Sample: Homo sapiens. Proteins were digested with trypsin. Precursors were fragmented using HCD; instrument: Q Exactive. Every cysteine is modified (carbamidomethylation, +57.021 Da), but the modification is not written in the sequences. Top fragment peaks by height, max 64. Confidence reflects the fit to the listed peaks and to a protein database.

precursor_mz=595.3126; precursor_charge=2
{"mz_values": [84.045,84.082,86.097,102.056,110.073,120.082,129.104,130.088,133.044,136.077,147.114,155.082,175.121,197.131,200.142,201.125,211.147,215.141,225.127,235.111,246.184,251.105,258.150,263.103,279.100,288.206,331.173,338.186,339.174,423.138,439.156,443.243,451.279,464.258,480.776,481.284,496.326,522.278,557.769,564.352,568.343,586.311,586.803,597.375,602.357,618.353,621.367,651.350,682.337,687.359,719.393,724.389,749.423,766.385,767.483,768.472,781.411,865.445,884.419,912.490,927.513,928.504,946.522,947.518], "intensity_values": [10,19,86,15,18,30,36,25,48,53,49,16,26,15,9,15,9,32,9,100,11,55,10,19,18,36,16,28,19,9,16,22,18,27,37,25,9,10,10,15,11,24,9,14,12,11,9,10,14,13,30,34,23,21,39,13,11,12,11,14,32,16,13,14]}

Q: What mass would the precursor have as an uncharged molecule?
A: 1188.611 Da = 2 × (m/z − 1.00728).

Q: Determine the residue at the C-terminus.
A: K (lysine).

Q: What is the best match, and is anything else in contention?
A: DFCGLTHLVK
Conf.: 0.99

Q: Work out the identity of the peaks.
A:
84.082  imm K-NH3
86.097  imm L/I
110.073  imm H
120.082  imm F
129.104  y1-H2O
130.088  y1-NH3
133.044  imm C(cam)
147.114  y1
235.111  a2
246.184  y2
263.103  b2
423.138  b3
464.258  y8 2+
496.326  y4
586.311  p-H2O 2+
586.803  p-NH3 2+
597.375  y5
767.483  y7
927.513  y8

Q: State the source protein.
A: Leucine-rich repeat-containing protein 59 (LRRC59, Q96AG4), residues 57 to 66.

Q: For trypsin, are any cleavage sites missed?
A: None present.

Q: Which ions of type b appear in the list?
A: b2 and b3.

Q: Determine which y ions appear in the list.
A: y1, y2, y4, y5, y7 and y8.